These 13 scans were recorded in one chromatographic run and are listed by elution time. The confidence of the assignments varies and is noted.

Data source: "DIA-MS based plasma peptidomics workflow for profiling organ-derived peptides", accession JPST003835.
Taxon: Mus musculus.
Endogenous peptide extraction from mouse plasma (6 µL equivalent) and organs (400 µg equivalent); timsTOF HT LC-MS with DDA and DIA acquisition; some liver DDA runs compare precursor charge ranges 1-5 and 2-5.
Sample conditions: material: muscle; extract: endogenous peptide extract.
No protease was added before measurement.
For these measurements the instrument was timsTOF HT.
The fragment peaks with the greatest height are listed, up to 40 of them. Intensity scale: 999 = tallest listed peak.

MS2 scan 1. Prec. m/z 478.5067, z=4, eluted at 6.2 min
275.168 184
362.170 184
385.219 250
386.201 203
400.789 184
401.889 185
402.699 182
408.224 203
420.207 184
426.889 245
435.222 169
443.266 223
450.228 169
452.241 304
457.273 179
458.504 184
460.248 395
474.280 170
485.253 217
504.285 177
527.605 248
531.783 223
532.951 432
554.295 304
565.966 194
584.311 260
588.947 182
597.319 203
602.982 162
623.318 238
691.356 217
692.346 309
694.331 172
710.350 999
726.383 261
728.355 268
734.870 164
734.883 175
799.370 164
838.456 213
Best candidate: SQVKSQSSQLKSYGQQK (0.99)
PTMs: none | Calculated monoisotopic mass: 1909.9858 Da | Share of listed intensity explained: 50%
Peak assignments:
275.168 184 y2
362.170 184 unassigned
385.219 250 y3-H2O
386.201 203 y3-NH3
400.789 184 unassigned
401.889 185 unassigned
402.699 182 unassigned
408.224 203 unassigned
420.207 184 unassigned
426.889 245 unassigned
435.222 169 unassigned
443.266 223 b4
450.228 169 unassigned
452.241 304 unassigned
457.273 179 unassigned
458.504 184 unassigned
460.248 395 y4
474.280 170 unassigned
485.253 217 unassigned
504.285 177 unassigned
527.605 248 unassigned
531.783 223 y9-NH3++
532.951 432 y14+++
554.295 304 unassigned
565.966 194 y15+++
584.311 260 unassigned
588.947 182 unassigned
597.319 203 unassigned
602.982 162 unassigned
623.318 238 y5
691.356 217 y12++
692.346 309 y6-H2O
694.331 172 unassigned
710.350 999 y6
726.383 261 b13++
728.355 268 b7-NH3
734.870 164 y13++
734.883 175 unassigned
799.370 164 unassigned
838.456 213 y7

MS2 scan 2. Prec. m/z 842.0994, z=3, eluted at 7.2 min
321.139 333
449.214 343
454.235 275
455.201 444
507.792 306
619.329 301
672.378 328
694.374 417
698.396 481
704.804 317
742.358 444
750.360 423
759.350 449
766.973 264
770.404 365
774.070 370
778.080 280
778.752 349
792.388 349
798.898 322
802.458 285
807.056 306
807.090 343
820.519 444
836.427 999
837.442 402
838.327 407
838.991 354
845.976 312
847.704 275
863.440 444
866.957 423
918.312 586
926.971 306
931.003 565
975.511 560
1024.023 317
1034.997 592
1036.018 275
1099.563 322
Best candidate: SQLKSQGAQLKSYGQQKSQQQSS (0.90)
PTMs: none | Calculated monoisotopic mass: 2523.2677 Da | Share of listed intensity explained: 28%
Peak assignments:
321.139 333 y3
449.214 343 unassigned
454.235 275 unassigned
455.201 444 unassigned
507.792 306 unassigned
619.329 301 unassigned
672.378 328 b6
694.374 417 unassigned
698.396 481 unassigned
704.804 317 unassigned
742.358 444 y13++
750.360 423 unassigned
759.350 449 unassigned
766.973 264 unassigned
770.404 365 y21+++
774.070 370 unassigned
778.080 280 unassigned
778.752 349 unassigned
792.388 349 y7
798.898 322 y14++
802.458 285 unassigned
807.056 306 unassigned
807.090 343 unassigned
820.519 444 unassigned
836.427 999 precursor-NH3+++
837.442 402 unassigned
838.327 407 unassigned
838.991 354 unassigned
845.976 312 unassigned
847.704 275 unassigned
863.440 444 unassigned
866.957 423 b16++
918.312 586 unassigned
926.971 306 y17++
931.003 565 b17++
975.511 560 unassigned
1024.023 317 unassigned
1034.997 592 unassigned
1036.018 275 unassigned
1099.563 322 unassigned

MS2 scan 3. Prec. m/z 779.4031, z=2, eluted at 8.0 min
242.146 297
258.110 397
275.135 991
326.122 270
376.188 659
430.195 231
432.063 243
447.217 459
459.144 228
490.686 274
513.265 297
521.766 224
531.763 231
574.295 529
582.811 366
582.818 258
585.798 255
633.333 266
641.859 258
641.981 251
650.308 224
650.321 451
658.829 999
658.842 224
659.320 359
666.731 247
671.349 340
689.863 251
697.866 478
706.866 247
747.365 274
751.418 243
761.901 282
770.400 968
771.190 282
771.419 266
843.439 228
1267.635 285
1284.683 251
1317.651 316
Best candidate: QLPQQRSSSVATQQ (0.90)
PTMs: none | Calculated monoisotopic mass: 1556.7907 Da | Share of listed intensity explained: 50%
Peak assignments:
242.146 297 b2
258.110 397 y2-NH3
275.135 991 y2
326.122 270 unassigned
376.188 659 y3
430.195 231 y4-NH3
432.063 243 unassigned
447.217 459 y4
459.144 228 unassigned
490.686 274 unassigned
513.265 297 unassigned
521.766 224 unassigned
531.763 231 unassigned
574.295 529 unassigned
582.811 366 b11-H2O++
582.818 258 unassigned
585.798 255 unassigned
633.333 266 y6
641.859 258 unassigned
641.981 251 unassigned
650.308 224 unassigned
650.321 451 y12-NH3++
658.829 999 y12++
658.842 224 unassigned
659.320 359 unassigned
666.731 247 unassigned
671.349 340 unassigned
689.863 251 unassigned
697.866 478 b13-NH3++
706.866 247 y13-NH3++
747.365 274 unassigned
751.418 243 b6
761.901 282 unassigned
770.400 968 precursor-H2O++
771.190 282 unassigned
771.419 266 unassigned
843.439 228 unassigned
1267.635 285 unassigned
1284.683 251 unassigned
1317.651 316 unassigned

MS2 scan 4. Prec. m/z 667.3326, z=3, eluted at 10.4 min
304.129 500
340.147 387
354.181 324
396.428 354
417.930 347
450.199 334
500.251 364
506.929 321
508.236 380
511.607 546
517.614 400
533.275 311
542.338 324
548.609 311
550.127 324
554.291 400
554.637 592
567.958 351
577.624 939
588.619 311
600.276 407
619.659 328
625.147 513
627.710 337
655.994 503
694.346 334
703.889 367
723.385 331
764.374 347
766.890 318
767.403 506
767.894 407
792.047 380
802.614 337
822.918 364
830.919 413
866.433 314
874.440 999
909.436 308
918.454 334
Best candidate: GAQLKSYGQQKSQQQSSF (0.60) or other (0.40)
Peak assignments:
304.129 500 unassigned
340.147 387 y3
354.181 324 unassigned
396.428 354 unassigned
417.930 347 unassigned
450.199 334 y4-H2O
500.251 364 unassigned
506.929 321 unassigned
508.236 380 unassigned
511.607 546 unassigned
517.614 400 unassigned
533.275 311 unassigned
542.338 324 unassigned
548.609 311 unassigned
550.127 324 unassigned
554.291 400 unassigned
554.637 592 unassigned
567.958 351 unassigned
577.624 939 unassigned
588.619 311 unassigned
600.276 407 unassigned
619.659 328 unassigned
625.147 513 unassigned
627.710 337 unassigned
655.994 503 unassigned
694.346 334 b13-NH3++
703.889 367 unassigned
723.385 331 unassigned
764.374 347 unassigned
766.890 318 b14++
767.403 506 unassigned
767.894 407 unassigned
792.047 380 unassigned
802.614 337 unassigned
822.918 364 unassigned
830.919 413 b15++
866.433 314 unassigned
874.440 999 b16++
909.436 308 b17-NH3++
918.454 334 unassigned

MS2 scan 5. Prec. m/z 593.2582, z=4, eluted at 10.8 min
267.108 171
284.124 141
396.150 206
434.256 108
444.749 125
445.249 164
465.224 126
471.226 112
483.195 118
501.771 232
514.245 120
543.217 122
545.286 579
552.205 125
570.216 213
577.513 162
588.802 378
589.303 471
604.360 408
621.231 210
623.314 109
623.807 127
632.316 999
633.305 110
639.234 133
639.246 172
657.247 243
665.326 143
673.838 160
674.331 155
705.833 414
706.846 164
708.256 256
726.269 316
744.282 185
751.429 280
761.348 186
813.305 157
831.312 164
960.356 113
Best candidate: HEESSSSSEM(ox)SSSGGHFGLKMR (0.99)
PTMs: oxidation on M10 | Calculated monoisotopic mass: 2369.0012 Da | Share of listed intensity explained: 74%
Peak assignments:
267.108 171 b2
284.124 141 unassigned
396.150 206 b3
434.256 108 y3
444.749 125 y7++
445.249 164 unassigned
465.224 126 unassigned
471.226 112 unassigned
483.195 118 unassigned
501.771 232 y9++
514.245 120 unassigned
543.217 122 unassigned
545.286 579 y10++
552.205 125 b5-H2O
570.216 213 b5
577.513 162 unassigned
588.802 378 y11++
589.303 471 y11++ isotope
604.360 408 y5
621.231 210 unassigned
623.314 109 y12-H2O++
623.807 127 y12-NH3++
632.316 999 y12++
633.305 110 unassigned
639.234 133 b6-H2O
639.246 172 unassigned
657.247 243 b6
665.326 143 unassigned
673.838 160 y13-CH4SO++
674.331 155 unassigned
705.833 414 y13++
706.846 164 unassigned
708.256 256 unassigned
726.269 316 b7-H2O
744.282 185 b7
751.429 280 y6
761.348 186 y14-H2O++
813.305 157 b8-H2O
831.312 164 b8
960.356 113 b9

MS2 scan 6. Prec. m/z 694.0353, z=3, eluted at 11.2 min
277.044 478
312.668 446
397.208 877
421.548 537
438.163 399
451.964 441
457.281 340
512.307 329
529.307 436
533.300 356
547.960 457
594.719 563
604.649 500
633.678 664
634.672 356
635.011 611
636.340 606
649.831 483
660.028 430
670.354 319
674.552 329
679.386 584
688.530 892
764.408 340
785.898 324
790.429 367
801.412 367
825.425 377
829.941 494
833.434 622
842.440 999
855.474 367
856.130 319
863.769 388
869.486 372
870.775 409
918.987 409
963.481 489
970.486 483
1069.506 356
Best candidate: RNGQVSQLKSQESQIKSY (0.60) or other (0.40)
Peak assignments:
277.044 478 unassigned
312.668 446 b6-H2O++
397.208 877 y3
421.548 537 unassigned
438.163 399 unassigned
451.964 441 unassigned
457.281 340 unassigned
512.307 329 unassigned
529.307 436 unassigned
533.300 356 unassigned
547.960 457 unassigned
594.719 563 unassigned
604.649 500 unassigned
633.678 664 unassigned
634.672 356 unassigned
635.011 611 unassigned
636.340 606 unassigned
649.831 483 unassigned
660.028 430 unassigned
670.354 319 unassigned
674.552 329 unassigned
679.386 584 unassigned
688.530 892 unassigned
764.408 340 unassigned
785.898 324 b14++
790.429 367 unassigned
801.412 367 unassigned
825.425 377 unassigned
829.941 494 unassigned
833.434 622 b15-H2O++
842.440 999 b15++
855.474 367 unassigned
856.130 319 unassigned
863.769 388 unassigned
869.486 372 unassigned
870.775 409 unassigned
918.987 409 unassigned
963.481 489 unassigned
970.486 483 unassigned
1069.506 356 y9

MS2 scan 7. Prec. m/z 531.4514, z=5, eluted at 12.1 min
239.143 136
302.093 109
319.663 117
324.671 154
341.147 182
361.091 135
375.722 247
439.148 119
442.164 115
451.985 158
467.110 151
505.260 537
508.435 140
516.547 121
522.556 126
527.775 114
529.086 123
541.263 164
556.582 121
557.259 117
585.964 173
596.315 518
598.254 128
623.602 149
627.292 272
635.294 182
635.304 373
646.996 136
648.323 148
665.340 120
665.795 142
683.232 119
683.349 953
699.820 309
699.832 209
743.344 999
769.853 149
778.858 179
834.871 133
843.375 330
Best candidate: VRPQDSIGDEASEEMSSSSSSRRR (0.90)
PTMs: none | Calculated monoisotopic mass: 2652.2158 Da | Share of listed intensity explained: 56%
Peak assignments:
239.143 136 unassigned
302.093 109 unassigned
319.663 117 unassigned
324.671 154 unassigned
341.147 182 PQD internal
361.091 135 unassigned
375.722 247 unassigned
439.148 119 unassigned
442.164 115 unassigned
451.985 158 unassigned
467.110 151 unassigned
505.260 537 y9++
508.435 140 unassigned
516.547 121 unassigned
522.556 126 unassigned
527.775 114 unassigned
529.086 123 unassigned
541.263 164 PQDSI internal
556.582 121 unassigned
557.259 117 unassigned
585.964 173 unassigned
596.315 518 b5
598.254 128 unassigned
623.602 149 unassigned
627.292 272 unassigned
635.294 182 unassigned
635.304 373 y11++
646.996 136 unassigned
648.323 148 unassigned
665.340 120 b6-H2O
665.795 142 unassigned
683.232 119 unassigned
683.349 953 b6
699.820 309 y12++
699.832 209 unassigned
743.344 999 y13++
769.853 149 y14-H2O++
778.858 179 y14++
834.871 133 y15-NH3++
843.375 330 y15++

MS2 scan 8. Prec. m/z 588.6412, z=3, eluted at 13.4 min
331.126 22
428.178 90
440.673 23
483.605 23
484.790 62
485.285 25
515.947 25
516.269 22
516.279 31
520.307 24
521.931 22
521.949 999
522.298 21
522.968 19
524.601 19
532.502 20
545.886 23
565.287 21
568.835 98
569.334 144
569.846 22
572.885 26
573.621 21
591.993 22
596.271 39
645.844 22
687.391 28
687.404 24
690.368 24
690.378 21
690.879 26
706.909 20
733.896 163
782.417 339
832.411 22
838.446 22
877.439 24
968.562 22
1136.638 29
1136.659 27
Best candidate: AEPSNEPAPALFHKKQ (0.90)
PTMs: none | Calculated monoisotopic mass: 1762.9002 Da | Share of listed intensity explained: 73%
Peak assignments:
331.126 22 SNE internal
428.178 90 EPSN internal
440.673 23 unassigned
483.605 23 unassigned
484.790 62 y8++
485.285 25 unassigned
515.947 25 unassigned
516.269 22 unassigned
516.279 31 unassigned
520.307 24 y9++
521.931 22 unassigned
521.949 999 y14+++
522.298 21 unassigned
522.968 19 unassigned
524.601 19 unassigned
532.502 20 unassigned
545.886 23 unassigned
565.287 21 unassigned
568.835 98 y10++
569.334 144 unassigned
569.846 22 unassigned
572.885 26 unassigned
573.621 21 unassigned
591.993 22 unassigned
596.271 39 PSNEPA internal
645.844 22 unassigned
687.391 28 y5
687.404 24 unassigned
690.368 24 unassigned
690.378 21 y12++
690.879 26 y12++ isotope
706.909 20 unassigned
733.896 163 y13++
782.417 339 y14++
832.411 22 unassigned
838.446 22 unassigned
877.439 24 unassigned
968.562 22 y8
1136.638 29 unassigned
1136.659 27 y10

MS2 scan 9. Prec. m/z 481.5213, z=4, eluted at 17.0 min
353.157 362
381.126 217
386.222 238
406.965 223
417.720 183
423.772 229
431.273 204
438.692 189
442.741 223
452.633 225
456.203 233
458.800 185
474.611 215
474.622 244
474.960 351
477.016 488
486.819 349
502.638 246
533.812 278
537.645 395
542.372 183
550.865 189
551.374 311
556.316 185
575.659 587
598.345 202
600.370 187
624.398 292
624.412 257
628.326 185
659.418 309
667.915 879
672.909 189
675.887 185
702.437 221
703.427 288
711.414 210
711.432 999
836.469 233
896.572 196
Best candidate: QAGGGMSSFKTRVKSRIL (0.90)
PTMs: none | Calculated monoisotopic mass: 1922.0520 Da | Share of listed intensity explained: 38%
Peak assignments:
353.157 362 b5-H2O
381.126 217 unassigned
386.222 238 unassigned
406.965 223 unassigned
417.720 183 unassigned
423.772 229 unassigned
431.273 204 unassigned
438.692 189 unassigned
442.741 223 unassigned
452.633 225 unassigned
456.203 233 unassigned
458.800 185 unassigned
474.611 215 unassigned
474.622 244 y12+++
474.960 351 y12+++ isotope
477.016 488 precursor-H2O++++
486.819 349 y8++
502.638 246 unassigned
533.812 278 unassigned
537.645 395 unassigned
542.372 183 unassigned
550.865 189 y9++
551.374 311 unassigned
556.316 185 y15+++
575.659 587 unassigned
598.345 202 unassigned
600.370 187 unassigned
624.398 292 y10++
624.412 257 unassigned
628.326 185 unassigned
659.418 309 unassigned
667.915 879 y11++
672.909 189 unassigned
675.887 185 unassigned
702.437 221 unassigned
703.427 288 unassigned
711.414 210 unassigned
711.432 999 y12++
836.469 233 unassigned
896.572 196 unassigned

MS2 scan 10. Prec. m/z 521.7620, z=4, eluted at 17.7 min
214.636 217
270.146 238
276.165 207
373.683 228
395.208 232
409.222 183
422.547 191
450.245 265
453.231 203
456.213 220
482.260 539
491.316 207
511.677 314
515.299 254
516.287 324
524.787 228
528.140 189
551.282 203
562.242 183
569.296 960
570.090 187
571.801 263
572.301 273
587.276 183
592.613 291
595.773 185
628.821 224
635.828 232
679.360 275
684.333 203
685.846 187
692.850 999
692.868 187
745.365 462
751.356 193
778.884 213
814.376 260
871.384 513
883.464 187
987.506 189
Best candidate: HFGLKMRGSQAGGGMSSFKT (0.90)
PTMs: none | Calculated monoisotopic mass: 2083.0091 Da | Share of listed intensity explained: 41%
Peak assignments:
214.636 217 unassigned
270.146 238 unassigned
276.165 207 unassigned
373.683 228 unassigned
395.208 232 unassigned
409.222 183 unassigned
422.547 191 unassigned
450.245 265 unassigned
453.231 203 unassigned
456.213 220 unassigned
482.260 539 y4
491.316 207 unassigned
511.677 314 unassigned
515.299 254 unassigned
516.287 324 unassigned
524.787 228 unassigned
528.140 189 unassigned
551.282 203 y5-H2O
562.242 183 unassigned
569.296 960 y5
570.090 187 unassigned
571.801 263 b10++
572.301 273 b10++ isotope
587.276 183 unassigned
592.613 291 unassigned
595.773 185 unassigned
628.821 224 unassigned
635.828 232 b12++
679.360 275 unassigned
684.333 203 b14-NH3++
685.846 187 unassigned
692.850 999 b14++
692.868 187 unassigned
745.365 462 unassigned
751.356 193 y15++
778.884 213 unassigned
814.376 260 y8
871.384 513 y9
883.464 187 unassigned
987.506 189 unassigned

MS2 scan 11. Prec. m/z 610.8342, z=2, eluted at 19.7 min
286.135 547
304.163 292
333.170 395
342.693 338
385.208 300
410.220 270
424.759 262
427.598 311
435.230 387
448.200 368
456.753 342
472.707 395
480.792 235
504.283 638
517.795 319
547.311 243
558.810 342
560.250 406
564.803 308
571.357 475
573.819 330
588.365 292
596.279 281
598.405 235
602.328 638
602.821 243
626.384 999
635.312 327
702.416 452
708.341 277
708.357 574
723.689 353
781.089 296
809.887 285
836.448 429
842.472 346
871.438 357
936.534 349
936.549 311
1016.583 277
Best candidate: GEVVKIFDKEG (0.99)
PTMs: none | Calculated monoisotopic mass: 1219.6449 Da | Share of listed intensity explained: 38%
Peak assignments:
286.135 547 b3
304.163 292 unassigned
333.170 395 unassigned
342.693 338 unassigned
385.208 300 b4
410.220 270 y7-NH3++
424.759 262 unassigned
427.598 311 unassigned
435.230 387 unassigned
448.200 368 y4
456.753 342 unassigned
472.707 395 unassigned
480.792 235 unassigned
504.283 638 KIFD internal
517.795 319 y9++
547.311 243 unassigned
558.810 342 unassigned
560.250 406 unassigned
564.803 308 b10-NH3++
571.357 475 unassigned
573.819 330 unassigned
588.365 292 unassigned
596.279 281 unassigned
598.405 235 unassigned
602.328 638 precursor-NH3++
602.821 243 unassigned
626.384 999 b6
635.312 327 unassigned
702.416 452 unassigned
708.341 277 unassigned
708.357 574 y6
723.689 353 unassigned
781.089 296 unassigned
809.887 285 unassigned
836.448 429 y7
842.472 346 unassigned
871.438 357 unassigned
936.534 349 unassigned
936.549 311 unassigned
1016.583 277 b9

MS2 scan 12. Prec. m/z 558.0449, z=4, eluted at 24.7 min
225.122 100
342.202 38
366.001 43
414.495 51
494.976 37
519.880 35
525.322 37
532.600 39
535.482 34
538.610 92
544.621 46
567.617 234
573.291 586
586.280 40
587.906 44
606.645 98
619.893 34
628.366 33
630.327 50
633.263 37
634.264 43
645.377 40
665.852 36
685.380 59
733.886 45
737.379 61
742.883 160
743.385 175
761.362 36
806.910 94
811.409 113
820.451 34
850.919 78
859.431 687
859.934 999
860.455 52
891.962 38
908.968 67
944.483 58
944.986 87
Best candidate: (ac)-SLVAVPFYQKRHKHFDQS (0.90)
PTMs: acetylation on the N-terminus | Calculated monoisotopic mass: 2228.1491 Da | Share of listed intensity explained: 61%
Peak assignments:
225.122 100 b2-H2O
342.202 38 b3
366.001 43 unassigned
414.495 51 unassigned
494.976 37 unassigned
519.880 35 unassigned
525.322 37 unassigned
532.600 39 unassigned
535.482 34 unassigned
538.610 92 unassigned
544.621 46 unassigned
567.617 234 unassigned
573.291 586 y13+++
586.280 40 unassigned
587.906 44 unassigned
606.645 98 unassigned
619.893 34 unassigned
628.366 33 unassigned
630.327 50 unassigned
633.263 37 y5
634.264 43 unassigned
645.377 40 unassigned
665.852 36 unassigned
685.380 59 unassigned
733.886 45 unassigned
737.379 61 y11++
742.883 160 unassigned
743.385 175 unassigned
761.362 36 y6
806.910 94 unassigned
811.409 113 unassigned
820.451 34 PFYQKR internal
850.919 78 y13-NH3++
859.431 687 y13++
859.934 999 y13++ isotope
860.455 52 unassigned
891.962 38 unassigned
908.968 67 y14++
944.483 58 y15++
944.986 87 y15++ isotope

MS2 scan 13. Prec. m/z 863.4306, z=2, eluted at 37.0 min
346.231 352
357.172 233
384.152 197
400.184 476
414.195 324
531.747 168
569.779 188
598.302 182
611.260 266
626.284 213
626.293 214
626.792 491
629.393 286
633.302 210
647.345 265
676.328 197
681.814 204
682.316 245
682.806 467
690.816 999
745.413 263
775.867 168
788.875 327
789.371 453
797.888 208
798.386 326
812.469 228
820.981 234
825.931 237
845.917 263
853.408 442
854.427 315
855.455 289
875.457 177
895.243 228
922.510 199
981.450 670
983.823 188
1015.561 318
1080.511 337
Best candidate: QVHMDQLEVGNELTL (0.90)
PTMs: none | Calculated monoisotopic mass: 1724.8403 Da | Share of listed intensity explained: 48%
Peak assignments:
346.231 352 y3
357.172 233 unassigned
384.152 197 unassigned
400.184 476 EVGN internal
414.195 324 unassigned
531.747 168 b9-H2O++
569.779 188 unassigned
598.302 182 unassigned
611.260 266 b5
626.284 213 unassigned
626.293 214 b11++
626.792 491 unassigned
629.393 286 unassigned
633.302 210 unassigned
647.345 265 unassigned
676.328 197 unassigned
681.814 204 b12-H2O++
682.316 245 b12-H2O++ isotope
682.806 467 unassigned
690.816 999 b12++
745.413 263 y7
775.867 168 unassigned
788.875 327 b14-H2O++
789.371 453 b14-NH3++
797.888 208 b14++
798.386 326 b14++ isotope
812.469 228 unassigned
820.981 234 unassigned
825.931 237 unassigned
845.917 263 unassigned
853.408 442 unassigned
854.427 315 precursor-H2O++
855.455 289 unassigned
875.457 177 unassigned
895.243 228 unassigned
922.510 199 unassigned
981.450 670 b8
983.823 188 unassigned
1015.561 318 unassigned
1080.511 337 b9